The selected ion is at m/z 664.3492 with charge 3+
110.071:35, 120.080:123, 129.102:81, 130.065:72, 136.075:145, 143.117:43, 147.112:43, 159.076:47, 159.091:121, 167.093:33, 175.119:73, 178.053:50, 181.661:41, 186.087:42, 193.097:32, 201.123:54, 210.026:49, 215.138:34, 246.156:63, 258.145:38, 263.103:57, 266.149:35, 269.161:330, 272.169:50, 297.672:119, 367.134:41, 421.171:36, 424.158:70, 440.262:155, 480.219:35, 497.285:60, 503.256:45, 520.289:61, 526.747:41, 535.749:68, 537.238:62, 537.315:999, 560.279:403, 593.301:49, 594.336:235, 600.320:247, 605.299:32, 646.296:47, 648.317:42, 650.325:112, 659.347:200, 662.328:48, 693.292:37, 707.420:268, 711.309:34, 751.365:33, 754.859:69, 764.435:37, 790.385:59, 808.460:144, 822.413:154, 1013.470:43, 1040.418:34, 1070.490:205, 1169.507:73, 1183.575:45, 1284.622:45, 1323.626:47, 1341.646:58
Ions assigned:
| m/z | ion |
|---|---|
| 110.071 | imm. H |
| 120.080 | imm. F |
| 159.076 | int GT |
| 175.119 | y1 |
| 215.138 | int LT |
| 263.103 | int FD |
| 266.149 | int PPA |
| 269.161 | y5^2 |
| 272.169 | y2 |
| 421.171 | int GTFD |
| 424.158 | b3 |
| 440.262 | y4 |
| 520.289 | y5-NH3 |
| 526.747 | b9-H2O^2 |
| 535.749 | b9^2 |
| 537.238 | b4 |
| 537.315 | y5 |
| 650.325 | b5 |
| 707.420 | y7 |
| 790.385 | b7-H2O |
| 808.460 | y8 |
| 1070.490 | b9 |
| 1183.575 | b10 |
| 1284.622 | b11 |
| 1323.626 | b12-H2O |
| 1341.646 | b12 |
Best hit: DNH[+57.0215]LLGTFDLTGIPPAPR
Posterior probability: 0.30
Lower-ranked matches: D[+57.0215]NHLLGTFDLTGIPPAPR (0.20); DNHLLGTFD[+57.0215]LTGIPPAPR (0.15); [+57.0215]-DNHLLGTFDLTGIPPAPR (0.05)
Observed mass: 1990.026 Da

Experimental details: The biological material was derived from Mus musculus. Recorded for this sample: material: keratinocytes; genotype: Cre-inducible TurboID-MAP3K1 transgenic. The proteins had been digested by trypsin. Instrument: Orbitrap Eclipse, HCD.